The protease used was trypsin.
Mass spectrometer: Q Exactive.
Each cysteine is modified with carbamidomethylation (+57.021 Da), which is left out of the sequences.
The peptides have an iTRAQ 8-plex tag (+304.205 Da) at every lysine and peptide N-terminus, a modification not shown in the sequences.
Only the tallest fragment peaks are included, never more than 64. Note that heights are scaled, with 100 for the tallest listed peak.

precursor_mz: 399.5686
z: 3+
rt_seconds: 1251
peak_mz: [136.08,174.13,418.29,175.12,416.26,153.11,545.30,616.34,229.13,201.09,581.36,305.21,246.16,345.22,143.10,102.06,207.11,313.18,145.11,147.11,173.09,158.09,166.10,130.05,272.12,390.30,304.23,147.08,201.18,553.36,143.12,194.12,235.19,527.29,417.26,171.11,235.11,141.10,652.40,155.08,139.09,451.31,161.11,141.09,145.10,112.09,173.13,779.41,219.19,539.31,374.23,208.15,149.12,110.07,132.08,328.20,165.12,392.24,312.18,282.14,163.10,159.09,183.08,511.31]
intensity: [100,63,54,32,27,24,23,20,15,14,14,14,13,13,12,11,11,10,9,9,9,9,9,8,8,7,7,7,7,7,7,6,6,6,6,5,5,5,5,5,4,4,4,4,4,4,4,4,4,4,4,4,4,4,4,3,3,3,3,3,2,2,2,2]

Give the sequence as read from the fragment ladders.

Given a precursor m/z of 399.5686 and a charge of 3+, the neutral mass equals 1195.684 Da.

y fragments, read from the C-terminus, starting with one water and one proton (19.018):
y1 175.12: +156.10 = R
y2 246.16: +71.04 = A
y3 345.22: +99.06 = V
y4 416.26: +71.04 = A
y5 545.30: +129.04 = E
y6 616.34: +71.04 = A
y7 779.41: +163.07 = Y
Intact peptide (MH+) less the final y ion: 417.28 = L/I with the terminal +304.21

b series | from N-terminus | start H+ (1.007):
b1 418.29: +417.28 = L/I with the terminal +304.21
b2 581.36: +163.07 = Y
b3 652.40: +71.04 = A

The sequence assigned to this spectrum is LYAEAVAR, and its computed mass is 1195.687 Da. Telling L from I takes more than these masses.

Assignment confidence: 99%
Ion assignments: [(175.12, "y1"), (246.16, "y2"), (345.22, "y3"), (416.26, "y4"), (545.30, "y5"), (616.34, "y6"), (779.41, "y7"), (418.29, "b1"), (581.36, "b2"), (652.40, "b3"), (158.09, "y1-NH3"), (229.13, "y2-NH3"), (328.20, "y3-NH3"), (527.29, "y5-H2O"), (390.30, "a1"), (553.36, "a2"), (143.12, "internal AV-CO"), (171.11, "internal AV"), (173.09, "internal AE-CO"), (183.08, "internal AE-H2O"), (201.09, "internal AE"), (207.11, "internal YA-CO"), (235.11, "internal YA"), (272.12, "internal AEA"), (102.06, "Imm-E"), (112.09, "Imm-R-NH3"), (136.08, "Imm-Y")]